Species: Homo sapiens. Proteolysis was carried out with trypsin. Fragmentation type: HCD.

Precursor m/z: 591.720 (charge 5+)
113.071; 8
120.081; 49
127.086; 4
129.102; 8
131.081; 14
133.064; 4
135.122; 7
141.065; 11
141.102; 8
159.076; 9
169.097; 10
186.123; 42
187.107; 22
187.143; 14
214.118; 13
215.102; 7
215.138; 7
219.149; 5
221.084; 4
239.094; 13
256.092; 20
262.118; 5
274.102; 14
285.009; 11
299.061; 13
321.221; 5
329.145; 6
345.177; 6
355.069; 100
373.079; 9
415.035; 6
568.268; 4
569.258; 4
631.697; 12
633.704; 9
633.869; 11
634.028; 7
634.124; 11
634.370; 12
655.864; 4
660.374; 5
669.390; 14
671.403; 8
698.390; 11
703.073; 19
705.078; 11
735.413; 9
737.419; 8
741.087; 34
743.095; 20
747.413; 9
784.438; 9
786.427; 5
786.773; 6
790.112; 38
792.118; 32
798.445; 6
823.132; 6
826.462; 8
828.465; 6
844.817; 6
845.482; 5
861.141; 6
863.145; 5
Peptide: GTDVNVFN(deam)TILTTRSYPQLRRVFQK
Estimated confidence: 0.25
Other possibilities: GTDVNVFNTILTTRSYPQLRRVFQ(deam)K, probability 0.15; GTDVNVFNTILTTRSYPQ(deam)LRRVFQK, probability 0.10; GTDVN(deam)VFNTILTTRSYPQLRRVFQK, probability 0.10
Measured neutral mass: 2953.564 Da
Labelled peaks (first sequence):
113.071; 8 = none
120.081; 49 = Imm-F
127.086; 4 = none
129.102; 8 = y1-H2O
131.081; 14 = a2
133.064; 4 = none
135.122; 7 = none
141.065; 11 = b2-H2O
141.102; 8 = none
159.076; 9 = b2
169.097; 10 = none
186.123; 42 = none
187.107; 22 = none
187.143; 14 = none
214.118; 13 = none
215.102; 7 = none
215.138; 7 = none
219.149; 5 = none
221.084; 4 = none
239.094; 13 = none
256.092; 20 = b3-H2O
262.118; 5 = none
274.102; 14 = b3
285.009; 11 = none
299.061; 13 = none
321.221; 5 = none
329.145; 6 = int DVN
345.177; 6 = none
355.069; 100 = none
373.079; 9 = none
415.035; 6 = none
568.268; 4 = b6-H2O
569.258; 4 = b6-NH3
631.697; 12 = y15(3+)
633.704; 9 = none
633.869; 11 = none
634.028; 7 = none
634.124; 11 = none
634.370; 12 = none
655.864; 4 = none
660.374; 5 = y5-NH3
669.390; 14 = y16(3+)
671.403; 8 = none
698.390; 11 = none
703.073; 19 = y17(3+)
705.078; 11 = none
735.413; 9 = none
737.419; 8 = none
741.087; 34 = none
743.095; 20 = none
747.413; 9 = none
784.438; 9 = none
786.427; 5 = none
786.773; 6 = none
790.112; 38 = none
792.118; 32 = none
798.445; 6 = none
823.132; 6 = none
826.462; 8 = none
828.465; 6 = none
844.817; 6 = none
845.482; 5 = none
861.141; 6 = none
863.145; 5 = none